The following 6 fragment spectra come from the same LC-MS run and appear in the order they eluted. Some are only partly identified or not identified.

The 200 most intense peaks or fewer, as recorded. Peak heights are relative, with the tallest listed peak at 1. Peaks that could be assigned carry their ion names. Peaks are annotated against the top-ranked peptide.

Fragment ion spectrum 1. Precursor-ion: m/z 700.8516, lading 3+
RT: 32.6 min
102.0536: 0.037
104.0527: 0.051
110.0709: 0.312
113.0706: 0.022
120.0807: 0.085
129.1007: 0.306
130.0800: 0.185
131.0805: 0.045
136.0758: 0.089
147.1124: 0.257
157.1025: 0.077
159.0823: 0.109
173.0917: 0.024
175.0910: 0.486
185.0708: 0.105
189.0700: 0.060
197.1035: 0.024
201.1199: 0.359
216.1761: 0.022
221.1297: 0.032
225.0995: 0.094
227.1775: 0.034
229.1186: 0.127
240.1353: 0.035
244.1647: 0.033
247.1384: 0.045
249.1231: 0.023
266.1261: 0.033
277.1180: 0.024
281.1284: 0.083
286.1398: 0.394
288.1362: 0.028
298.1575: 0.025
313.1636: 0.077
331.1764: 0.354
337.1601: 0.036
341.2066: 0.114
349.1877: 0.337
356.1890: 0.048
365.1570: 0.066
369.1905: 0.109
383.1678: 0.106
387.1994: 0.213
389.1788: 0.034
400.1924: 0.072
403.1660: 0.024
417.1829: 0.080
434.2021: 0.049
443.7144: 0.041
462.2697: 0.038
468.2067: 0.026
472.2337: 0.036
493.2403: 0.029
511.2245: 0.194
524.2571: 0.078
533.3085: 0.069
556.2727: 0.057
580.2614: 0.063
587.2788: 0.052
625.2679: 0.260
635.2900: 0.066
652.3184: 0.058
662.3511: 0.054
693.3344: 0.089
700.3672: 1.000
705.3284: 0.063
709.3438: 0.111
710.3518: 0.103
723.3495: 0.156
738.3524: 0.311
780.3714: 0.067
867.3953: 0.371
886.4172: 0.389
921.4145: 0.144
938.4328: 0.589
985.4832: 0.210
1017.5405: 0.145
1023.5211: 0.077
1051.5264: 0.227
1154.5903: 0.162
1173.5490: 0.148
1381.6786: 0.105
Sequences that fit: unknown

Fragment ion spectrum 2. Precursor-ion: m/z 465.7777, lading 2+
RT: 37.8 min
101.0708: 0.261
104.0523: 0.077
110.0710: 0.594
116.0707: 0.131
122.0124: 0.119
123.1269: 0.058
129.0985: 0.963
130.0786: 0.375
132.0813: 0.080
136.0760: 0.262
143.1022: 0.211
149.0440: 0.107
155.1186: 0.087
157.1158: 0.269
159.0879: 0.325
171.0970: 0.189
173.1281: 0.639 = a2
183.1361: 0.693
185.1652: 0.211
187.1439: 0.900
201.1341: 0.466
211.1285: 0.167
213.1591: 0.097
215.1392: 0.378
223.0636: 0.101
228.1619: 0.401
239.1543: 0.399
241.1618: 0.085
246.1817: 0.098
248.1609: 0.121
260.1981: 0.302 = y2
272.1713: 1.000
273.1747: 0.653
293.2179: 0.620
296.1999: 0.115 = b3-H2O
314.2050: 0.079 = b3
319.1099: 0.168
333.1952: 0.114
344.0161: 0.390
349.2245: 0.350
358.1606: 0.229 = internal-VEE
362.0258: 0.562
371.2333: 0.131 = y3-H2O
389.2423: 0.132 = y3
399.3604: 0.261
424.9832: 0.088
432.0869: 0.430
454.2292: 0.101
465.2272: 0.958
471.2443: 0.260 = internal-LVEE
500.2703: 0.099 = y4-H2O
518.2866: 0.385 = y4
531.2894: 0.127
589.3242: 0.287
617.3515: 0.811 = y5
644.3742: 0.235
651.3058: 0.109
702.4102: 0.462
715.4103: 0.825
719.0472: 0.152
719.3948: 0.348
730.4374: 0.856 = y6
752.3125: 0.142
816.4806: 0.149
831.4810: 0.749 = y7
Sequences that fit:
* VTLVEEIK (confidence 95%)
Formula: C42H75N9O14
Residues whose order the peaks leave open: I7-K8

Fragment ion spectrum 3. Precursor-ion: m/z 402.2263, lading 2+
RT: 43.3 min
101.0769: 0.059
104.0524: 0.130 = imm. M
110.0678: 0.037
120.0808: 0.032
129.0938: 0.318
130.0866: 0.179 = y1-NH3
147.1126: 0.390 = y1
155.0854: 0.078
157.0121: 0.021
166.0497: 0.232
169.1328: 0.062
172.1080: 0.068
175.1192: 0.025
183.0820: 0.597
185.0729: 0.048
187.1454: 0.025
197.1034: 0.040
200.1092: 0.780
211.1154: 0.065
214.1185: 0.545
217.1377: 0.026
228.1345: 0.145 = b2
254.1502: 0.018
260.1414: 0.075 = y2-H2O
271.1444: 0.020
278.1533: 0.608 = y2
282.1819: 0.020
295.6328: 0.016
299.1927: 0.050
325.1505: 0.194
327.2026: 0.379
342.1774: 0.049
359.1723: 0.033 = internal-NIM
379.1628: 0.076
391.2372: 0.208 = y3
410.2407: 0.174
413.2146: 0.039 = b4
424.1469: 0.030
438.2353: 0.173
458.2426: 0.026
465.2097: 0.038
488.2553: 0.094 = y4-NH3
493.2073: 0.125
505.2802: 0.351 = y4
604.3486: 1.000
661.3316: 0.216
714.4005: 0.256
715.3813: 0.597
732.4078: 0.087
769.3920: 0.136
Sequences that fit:
* NIANIMK (confidence 85%)
Formula: C34H62N10O10S
Residues whose order the peaks leave open: N1-I2

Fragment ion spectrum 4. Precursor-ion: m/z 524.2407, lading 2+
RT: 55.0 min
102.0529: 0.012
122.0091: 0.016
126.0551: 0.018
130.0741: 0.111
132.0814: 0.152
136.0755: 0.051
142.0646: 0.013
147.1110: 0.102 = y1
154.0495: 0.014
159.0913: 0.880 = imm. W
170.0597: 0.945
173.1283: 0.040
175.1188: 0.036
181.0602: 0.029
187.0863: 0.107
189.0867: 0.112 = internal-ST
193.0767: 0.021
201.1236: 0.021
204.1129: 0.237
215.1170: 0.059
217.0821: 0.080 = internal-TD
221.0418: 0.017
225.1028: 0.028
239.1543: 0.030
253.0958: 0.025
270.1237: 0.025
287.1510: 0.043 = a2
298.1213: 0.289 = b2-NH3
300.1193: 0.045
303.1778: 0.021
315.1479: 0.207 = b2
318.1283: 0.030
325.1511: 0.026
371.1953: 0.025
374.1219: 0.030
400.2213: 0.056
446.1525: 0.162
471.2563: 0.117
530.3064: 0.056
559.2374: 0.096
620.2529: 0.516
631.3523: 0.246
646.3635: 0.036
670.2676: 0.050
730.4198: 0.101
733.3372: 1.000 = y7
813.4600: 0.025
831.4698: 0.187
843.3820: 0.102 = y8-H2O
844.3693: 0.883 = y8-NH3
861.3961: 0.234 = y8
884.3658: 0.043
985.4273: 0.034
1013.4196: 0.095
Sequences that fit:
* WQPEGSTDK (confidence 50%)

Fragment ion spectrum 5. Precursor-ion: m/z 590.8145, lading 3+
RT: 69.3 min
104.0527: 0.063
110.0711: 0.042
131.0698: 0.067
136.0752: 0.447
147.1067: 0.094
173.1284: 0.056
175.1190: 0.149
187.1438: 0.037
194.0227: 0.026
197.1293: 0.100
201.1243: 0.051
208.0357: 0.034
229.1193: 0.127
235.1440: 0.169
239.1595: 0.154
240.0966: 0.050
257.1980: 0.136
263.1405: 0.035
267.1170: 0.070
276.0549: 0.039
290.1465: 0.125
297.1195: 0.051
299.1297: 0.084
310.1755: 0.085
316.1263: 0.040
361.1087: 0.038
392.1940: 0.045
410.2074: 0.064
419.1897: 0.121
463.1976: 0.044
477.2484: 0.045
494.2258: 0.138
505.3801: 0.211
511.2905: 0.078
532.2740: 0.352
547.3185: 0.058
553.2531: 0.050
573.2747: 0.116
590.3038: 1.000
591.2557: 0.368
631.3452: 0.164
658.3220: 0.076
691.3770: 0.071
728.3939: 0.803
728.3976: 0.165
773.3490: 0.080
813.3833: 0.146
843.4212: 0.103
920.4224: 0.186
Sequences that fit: not identified

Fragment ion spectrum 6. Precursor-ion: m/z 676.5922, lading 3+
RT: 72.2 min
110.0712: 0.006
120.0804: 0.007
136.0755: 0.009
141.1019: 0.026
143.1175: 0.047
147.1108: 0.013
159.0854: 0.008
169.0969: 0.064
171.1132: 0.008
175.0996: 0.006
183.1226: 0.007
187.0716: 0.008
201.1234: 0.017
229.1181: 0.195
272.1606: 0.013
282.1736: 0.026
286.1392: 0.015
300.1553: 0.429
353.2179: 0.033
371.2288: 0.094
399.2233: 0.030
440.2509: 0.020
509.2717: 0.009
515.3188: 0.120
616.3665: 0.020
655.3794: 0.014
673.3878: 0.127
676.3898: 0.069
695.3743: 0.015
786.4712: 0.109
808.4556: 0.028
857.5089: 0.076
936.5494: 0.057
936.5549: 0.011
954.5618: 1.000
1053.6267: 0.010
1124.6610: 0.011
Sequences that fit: no reliable match

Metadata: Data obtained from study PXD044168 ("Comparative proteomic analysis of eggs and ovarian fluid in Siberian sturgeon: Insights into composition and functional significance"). Sample source (organism): Acipenser baerii. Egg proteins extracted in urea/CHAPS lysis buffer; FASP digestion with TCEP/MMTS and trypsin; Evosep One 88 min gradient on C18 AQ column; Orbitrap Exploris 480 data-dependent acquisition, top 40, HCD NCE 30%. Enzyme used for proteolysis: trypsin. Tandem mass spectra were obtained on Orbitrap Exploris 480.